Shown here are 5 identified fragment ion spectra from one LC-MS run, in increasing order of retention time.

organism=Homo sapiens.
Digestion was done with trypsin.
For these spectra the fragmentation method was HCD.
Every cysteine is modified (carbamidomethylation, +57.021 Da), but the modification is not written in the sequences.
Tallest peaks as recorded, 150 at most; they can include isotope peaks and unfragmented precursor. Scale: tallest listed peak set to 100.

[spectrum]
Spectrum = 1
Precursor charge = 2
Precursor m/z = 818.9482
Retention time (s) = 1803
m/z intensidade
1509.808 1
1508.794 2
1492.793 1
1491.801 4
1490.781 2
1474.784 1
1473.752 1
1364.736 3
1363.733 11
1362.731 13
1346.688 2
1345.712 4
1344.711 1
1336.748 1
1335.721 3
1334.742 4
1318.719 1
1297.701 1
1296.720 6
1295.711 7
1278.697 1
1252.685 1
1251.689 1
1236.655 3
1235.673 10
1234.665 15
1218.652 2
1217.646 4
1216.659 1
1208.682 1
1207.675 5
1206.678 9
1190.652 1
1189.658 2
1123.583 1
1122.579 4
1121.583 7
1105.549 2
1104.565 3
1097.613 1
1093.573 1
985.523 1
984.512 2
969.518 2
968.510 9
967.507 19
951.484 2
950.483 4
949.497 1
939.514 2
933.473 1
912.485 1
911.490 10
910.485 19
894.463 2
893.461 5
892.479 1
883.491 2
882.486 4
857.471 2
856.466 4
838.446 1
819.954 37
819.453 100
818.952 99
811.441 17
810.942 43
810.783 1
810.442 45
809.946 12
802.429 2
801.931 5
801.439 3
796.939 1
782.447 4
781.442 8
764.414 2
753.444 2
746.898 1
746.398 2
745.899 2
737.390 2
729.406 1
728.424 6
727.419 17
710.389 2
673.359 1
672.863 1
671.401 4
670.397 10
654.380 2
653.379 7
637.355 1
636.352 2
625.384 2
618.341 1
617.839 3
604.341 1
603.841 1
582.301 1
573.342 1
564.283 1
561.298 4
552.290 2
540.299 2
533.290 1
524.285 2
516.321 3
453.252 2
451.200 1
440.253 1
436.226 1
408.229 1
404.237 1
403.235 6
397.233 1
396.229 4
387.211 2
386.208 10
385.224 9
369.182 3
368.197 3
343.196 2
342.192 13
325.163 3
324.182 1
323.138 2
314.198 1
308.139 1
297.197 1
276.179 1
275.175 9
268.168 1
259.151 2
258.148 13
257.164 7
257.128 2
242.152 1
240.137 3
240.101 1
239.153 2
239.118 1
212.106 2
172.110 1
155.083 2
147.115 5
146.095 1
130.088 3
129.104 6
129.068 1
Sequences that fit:
1) QGRPTLQEGPGLQQK | 0.99
Annotated peaks: y1-18 (129.104) | y1-17 (130.088) | y1 (147.115) | int GP (155.083) | int GPG (212.106) | int LQ (242.152) | int QQ (257.128) | y2-18 (257.164) | y2-17 (258.148) | y2-17 iso1 (259.151) | int PGL (268.168) | y2 (275.175) | y2 iso1 (276.179) | a3 (314.198) | b3-18 (324.182) | b3-17 (325.163) | b3 (342.192) | b3 iso1 (343.196) | y3-18 (385.224) | y3-17 (386.208) | y3-17 iso1 (387.211) | int PGLQ (396.229) | int PGLQ iso1 (397.233) | y3 (403.235) | y3 iso1 (404.237) | int PTLQ (440.253) | y4 (516.321) | int PGLQQ (524.285) | b5 (540.299) | b11-18(2+) (552.290) | b11(2+) (561.298) | y5 (573.342) | b12(2+) (617.839) | b12(2+) iso1 (618.341) | a6 (625.384) | b6-17 (636.352) | b6-17 iso1 (637.355) | b6 (653.379) | b6 iso1 (654.380) | y6 (670.397) | y6 iso1 (671.401) | b13-18(2+) (672.863) | b13-17(2+) (673.359) | y7-17 (710.389) | y7 (727.419) | y7 iso1 (728.424) | b14-17(2+) (737.390) | b14(2+) (745.899) | b14(2+) iso1 (746.398) | b14(2+) iso2 (746.898) | a7 (753.444) | b7-17 (764.414) | b7 (781.442) | b7 iso1 (782.447) | precursor-18(2+) (809.946) | precursor-17(2+) (810.442) | precursor-17(2+) iso1 (810.942) | precursor-17(2+) iso2 (811.441) | precursor(2+) (818.952) | precursor(2+) iso1 (819.453) | precursor(2+) iso2 (819.954) | y8-18 (838.446) | y8 (856.466) | y8 iso1 (857.471) | a8 (882.486) | a8 iso1 (883.491) | b8-18 (892.479) | b8-17 (893.461) | b8-17 iso1 (894.463) | b8 (910.485) | b8 iso1 (911.490) | a9 (939.514) | b9-18 (949.497) | b9-17 (950.483) | b9-17 iso1 (951.484) | b9 (967.507) | b9 iso1 (968.510) | b9 iso2 (969.518) | y10 (1097.613) | b11-17 (1104.565) | b11 (1121.583) | b11 iso1 (1122.579) | b11 iso2 (1123.583) | a12 (1206.678) | a12 iso1 (1207.675) | a12 iso2 (1208.682) | b12-18 (1216.659) | b12-17 (1217.646) | b12-17 iso1 (1218.652) | b12 (1234.665) | b12 iso1 (1235.673) | y12 (1295.711) | y12 iso1 (1296.720) | a13 (1334.742) | b13-18 (1344.711) | b13-17 (1345.712) | b13 (1362.731) | b13 iso1 (1363.733) | b13 iso2 (1364.736) | b14-17 (1473.752) | b14 (1490.781) | y14-17 (1491.801) | y14-17 iso1 (1492.793)

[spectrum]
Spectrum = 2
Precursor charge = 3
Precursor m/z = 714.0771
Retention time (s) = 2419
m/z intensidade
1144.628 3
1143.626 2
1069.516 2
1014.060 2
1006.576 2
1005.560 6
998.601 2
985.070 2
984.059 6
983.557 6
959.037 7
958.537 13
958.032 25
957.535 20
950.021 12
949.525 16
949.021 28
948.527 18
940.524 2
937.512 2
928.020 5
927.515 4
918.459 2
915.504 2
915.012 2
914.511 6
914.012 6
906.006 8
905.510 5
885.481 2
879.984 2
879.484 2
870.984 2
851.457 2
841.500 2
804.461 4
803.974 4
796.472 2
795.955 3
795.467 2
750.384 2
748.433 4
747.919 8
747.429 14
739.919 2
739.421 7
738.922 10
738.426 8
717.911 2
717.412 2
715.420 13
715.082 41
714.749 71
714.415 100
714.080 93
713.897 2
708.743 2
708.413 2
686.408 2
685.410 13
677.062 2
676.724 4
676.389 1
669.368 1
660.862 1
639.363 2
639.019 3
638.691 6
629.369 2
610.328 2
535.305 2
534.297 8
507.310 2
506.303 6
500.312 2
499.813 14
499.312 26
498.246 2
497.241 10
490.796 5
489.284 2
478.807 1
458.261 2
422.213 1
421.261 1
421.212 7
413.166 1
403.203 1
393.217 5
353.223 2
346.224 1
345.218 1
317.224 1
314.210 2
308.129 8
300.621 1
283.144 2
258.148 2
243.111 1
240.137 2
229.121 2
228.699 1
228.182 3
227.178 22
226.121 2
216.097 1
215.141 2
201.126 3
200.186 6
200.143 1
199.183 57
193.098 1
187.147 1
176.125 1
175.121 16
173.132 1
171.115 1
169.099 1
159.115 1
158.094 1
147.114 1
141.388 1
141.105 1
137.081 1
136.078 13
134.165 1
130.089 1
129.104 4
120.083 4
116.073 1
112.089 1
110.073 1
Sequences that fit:
1) LLSGYLPANVDRRPATLQR | 0.99
Annotated peaks: R-17 immonium (112.089) | Y immonium (136.078) | Y immonium iso1 (137.081) | int PA-28 (141.105) | y1-17 (158.094) | int PA (169.099) | int LS-28 (173.132) | y1 (175.121) | y1 iso1 (176.125) | int TL-28 (187.147) | a2 (199.183) | a2 iso1 (200.186) | int LS (201.126) | int TL (215.141) | b2 (227.178) | b2 iso1 (228.182) | int LSG-18 (240.137) | int LSG (258.148) | int PAN (283.144) | int SGY (308.129) | b3 (314.210) | b4-18 (353.223) | int LSGY (421.212) | y7(2+) (421.261) | int LSGY iso1 (422.213) | y8-17(2+) (490.796) | int PANVD (497.241) | int PANVD iso1 (498.246) | y8(2+) (499.312) | y8(2+) iso1 (499.813) | y8(2+) iso2 (500.312) | a5 (506.303) | a5 iso1 (507.310) | b5 (534.297) | b5 iso1 (535.305) | b6-18 (629.369) | y17(3+) (638.691) | y17(3+) iso1 (639.019) | y18(3+) (676.389) | y6 (685.410) | y6 iso1 (686.408) | precursor-17(3+) (708.413) | precursor-17(3+) iso1 (708.743) | precursor(3+) (714.080) | precursor(3+) iso1 (714.415) | precursor(3+) iso2 (714.749) | precursor(3+) iso3 (715.082) | y13-18(2+) (738.426) | y13-17(2+) (738.922) | y13-17(2+) iso1 (739.421) | y13-17(2+) iso2 (739.919) | y13(2+) (747.429) | y14-17(2+) (795.467) | y14(2+) (803.974) | y7 (841.500) | y16-17(2+) (905.510) | y16-17(2+) iso1 (906.006) | y16(2+) (914.012) | y16(2+) iso1 (914.511) | y16(2+) iso2 (915.012) | y17-18(2+) (948.527) | y17-17(2+) (949.021) | y17-17(2+) iso1 (949.525) | y17-17(2+) iso2 (950.021) | y17(2+) (957.535) | y17(2+) iso1 (958.032) | y17(2+) iso2 (958.537) | y17(2+) iso3 (959.037) | b18(2+) (983.557) | b18(2+) iso1 (984.059) | y18-17(2+) (1005.560) | y18(2+) (1014.060) | b11 (1143.626) | b11 iso1 (1144.628)

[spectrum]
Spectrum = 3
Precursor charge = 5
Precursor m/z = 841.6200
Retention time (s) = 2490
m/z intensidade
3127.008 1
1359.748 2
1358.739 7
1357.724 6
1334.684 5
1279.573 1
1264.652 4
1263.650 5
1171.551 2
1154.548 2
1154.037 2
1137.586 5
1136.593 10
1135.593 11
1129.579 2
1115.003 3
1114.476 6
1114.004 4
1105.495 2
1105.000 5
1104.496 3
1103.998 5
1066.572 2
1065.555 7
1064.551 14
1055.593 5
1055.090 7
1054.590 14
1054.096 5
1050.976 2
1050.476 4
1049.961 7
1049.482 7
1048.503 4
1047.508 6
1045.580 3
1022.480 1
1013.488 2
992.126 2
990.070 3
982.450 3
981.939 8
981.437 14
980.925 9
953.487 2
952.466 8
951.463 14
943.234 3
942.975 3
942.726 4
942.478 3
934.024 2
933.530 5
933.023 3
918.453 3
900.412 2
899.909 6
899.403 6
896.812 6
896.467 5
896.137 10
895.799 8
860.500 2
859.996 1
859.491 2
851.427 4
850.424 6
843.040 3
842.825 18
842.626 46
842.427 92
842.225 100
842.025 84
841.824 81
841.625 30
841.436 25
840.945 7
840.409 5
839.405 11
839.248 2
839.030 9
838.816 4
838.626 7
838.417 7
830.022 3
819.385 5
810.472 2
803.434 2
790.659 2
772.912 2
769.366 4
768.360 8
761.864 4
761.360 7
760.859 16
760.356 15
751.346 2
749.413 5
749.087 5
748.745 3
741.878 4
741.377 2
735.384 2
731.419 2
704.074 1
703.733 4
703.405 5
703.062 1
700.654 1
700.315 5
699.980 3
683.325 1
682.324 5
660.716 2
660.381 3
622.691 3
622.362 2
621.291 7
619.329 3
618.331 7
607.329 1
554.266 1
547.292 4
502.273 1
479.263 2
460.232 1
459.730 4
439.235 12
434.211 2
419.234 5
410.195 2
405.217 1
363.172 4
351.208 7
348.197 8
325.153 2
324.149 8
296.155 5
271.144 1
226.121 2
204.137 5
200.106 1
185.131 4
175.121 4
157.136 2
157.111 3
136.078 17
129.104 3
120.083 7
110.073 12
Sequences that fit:
1) RPATLQRKQKEYFAFIEHYYDSRNDEVHQDTYR | 0.90
Annotated peaks: H immonium (110.073) | F immonium (120.083) | Y immonium (136.078) | y1-18 (157.111) | y1 (175.121) | y6(2+) (410.195) | y3 (439.235) | y7(2+) (459.730) | y7(2+) iso1 (460.232) | y4 (554.266) | y5 (682.324) | y5 iso1 (683.325) | y16(3+) (699.980) | y16(3+) iso1 (700.315) | y16(3+) iso2 (700.654) | b17(3+) (703.062) | b18(3+) (748.745) | y12-18(2+) (751.346) | y12(2+) (760.356) | y12(2+) iso1 (760.859) | y12(2+) iso2 (761.360) | y12(2+) iso3 (761.864) | y6 (819.385) | precursor(5+) (841.625) | precursor(5+) iso1 (841.824) | precursor(5+) iso2 (842.025) | precursor(5+) iso3 (842.225) | b14(2+) (859.491) | b14(2+) iso1 (859.996) | b14(2+) iso2 (860.500) | b21(3+) (895.799) | b21(3+) iso1 (896.137) | b21(3+) iso2 (896.467) | y14(2+) (899.403) | y14(2+) iso1 (899.909) | y14(2+) iso2 (900.412) | y7 (918.453) | b15(2+) (933.023) | b15(2+) iso1 (933.530) | b15(2+) iso2 (934.024) | b17-17(2+) (1045.580) | b17(2+) (1054.096) | b21-17(2+) (1334.684)

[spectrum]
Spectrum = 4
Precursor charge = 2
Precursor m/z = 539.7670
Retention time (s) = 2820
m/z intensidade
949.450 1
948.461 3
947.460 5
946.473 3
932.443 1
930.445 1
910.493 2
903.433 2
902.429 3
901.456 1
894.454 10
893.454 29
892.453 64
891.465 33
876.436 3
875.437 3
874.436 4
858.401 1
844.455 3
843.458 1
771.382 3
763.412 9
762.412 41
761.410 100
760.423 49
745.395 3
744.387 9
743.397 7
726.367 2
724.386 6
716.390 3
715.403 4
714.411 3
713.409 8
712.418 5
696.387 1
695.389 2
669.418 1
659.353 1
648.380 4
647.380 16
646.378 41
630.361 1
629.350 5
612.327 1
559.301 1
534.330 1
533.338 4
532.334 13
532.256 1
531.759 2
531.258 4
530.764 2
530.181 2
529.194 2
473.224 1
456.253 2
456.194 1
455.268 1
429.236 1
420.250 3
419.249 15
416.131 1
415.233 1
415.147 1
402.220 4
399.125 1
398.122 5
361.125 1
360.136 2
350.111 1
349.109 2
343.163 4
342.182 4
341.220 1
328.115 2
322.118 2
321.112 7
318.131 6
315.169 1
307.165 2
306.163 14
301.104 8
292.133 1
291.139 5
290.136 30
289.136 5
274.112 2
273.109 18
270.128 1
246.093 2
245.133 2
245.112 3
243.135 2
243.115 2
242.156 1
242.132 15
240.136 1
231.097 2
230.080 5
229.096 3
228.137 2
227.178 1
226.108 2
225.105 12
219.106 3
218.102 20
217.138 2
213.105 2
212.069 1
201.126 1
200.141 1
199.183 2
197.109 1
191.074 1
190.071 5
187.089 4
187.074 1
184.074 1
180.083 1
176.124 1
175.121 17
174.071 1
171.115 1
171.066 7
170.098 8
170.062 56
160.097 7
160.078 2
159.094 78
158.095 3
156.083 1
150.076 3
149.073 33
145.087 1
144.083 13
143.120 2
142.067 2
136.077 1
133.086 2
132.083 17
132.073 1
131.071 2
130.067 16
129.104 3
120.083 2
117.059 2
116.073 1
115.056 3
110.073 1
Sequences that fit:
1) WMN[Deamidated]NLLMR | 0.99
Annotated peaks: y1-17 (158.095) | W immonium (159.094) | W immonium iso1 (160.097) | y1 (175.121) | y1 iso1 (176.124) | int LL-28 (199.183) | int NL-28 (200.141) | int LM-28 (217.138) | int LL (227.178) | int NL (228.137) | int N[Deamidated]N (230.080) | int LM (245.133) | y2-17 (289.136) | a2 (290.136) | a2 iso1 (291.139) | y2 (306.163) | y2 iso1 (307.165) | b2 (318.131) | int NLL (341.220) | int N[Deamidated]NL (343.163) | int MN[Deamidated]N (361.125) | y3-17 (402.220) | b3-18 (415.147) | b3-17 (416.131) | y3 (419.249) | y3 iso1 (420.250) | int N[Deamidated]NLL (456.253) | b4-18 (529.194) | b4-17 (530.181) | precursor-18(2+) (530.764) | precursor-17(2+) (531.258) | precursor-17(2+) iso1 (531.759) | precursor-17(2+) iso2 (532.256) | y4 (532.334) | y4 iso1 (533.338) | y5-17 (629.350) | y5 (646.378) | y5 iso1 (647.380) | y5 iso2 (648.380) | y6-17 (744.387) | y6-17 iso1 (745.395) | y6 (761.410) | y6 iso1 (762.412) | y6 iso2 (763.412) | y7 (892.453) | y7 iso1 (893.454) | y7 iso2 (894.454)

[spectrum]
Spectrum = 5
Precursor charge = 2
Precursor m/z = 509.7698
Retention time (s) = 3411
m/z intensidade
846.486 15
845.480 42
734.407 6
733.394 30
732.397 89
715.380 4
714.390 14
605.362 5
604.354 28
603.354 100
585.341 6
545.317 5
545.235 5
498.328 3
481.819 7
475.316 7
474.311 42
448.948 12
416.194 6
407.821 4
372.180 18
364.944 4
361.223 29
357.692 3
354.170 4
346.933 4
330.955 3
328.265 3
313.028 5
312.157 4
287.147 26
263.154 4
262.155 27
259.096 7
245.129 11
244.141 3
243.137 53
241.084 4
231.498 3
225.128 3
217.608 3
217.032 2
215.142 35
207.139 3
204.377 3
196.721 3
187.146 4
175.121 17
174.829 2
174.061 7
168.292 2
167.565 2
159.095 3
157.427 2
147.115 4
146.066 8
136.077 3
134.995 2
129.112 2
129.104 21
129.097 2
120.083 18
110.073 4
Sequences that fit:
1) [Acetyl]-MLEELVSR | 0.99
Annotated peaks: a1 (146.066) | b1 (174.061) | y1 (175.121) | int LE-28 (215.142) | int LE-18 (225.128) | int EE-18 (241.084) | int LE (243.137) | int LE iso1 (244.141) | y2-17 (245.129) | int EE (259.096) | y2 (262.155) | b2 (287.147) | int LEE-18 (354.170) | y6-18(2+) (357.692) | y3 (361.223) | int LEE (372.180) | b3 (416.194) | y4 (474.311) | y4 iso1 (475.316) | b4 (545.235) | y5-18 (585.341) | y5 (603.354) | y5 iso1 (604.354) | y5 iso2 (605.362) | y6-18 (714.390) | y6-17 (715.380) | y6 (732.397) | y7 (845.480) | y7 iso1 (846.486)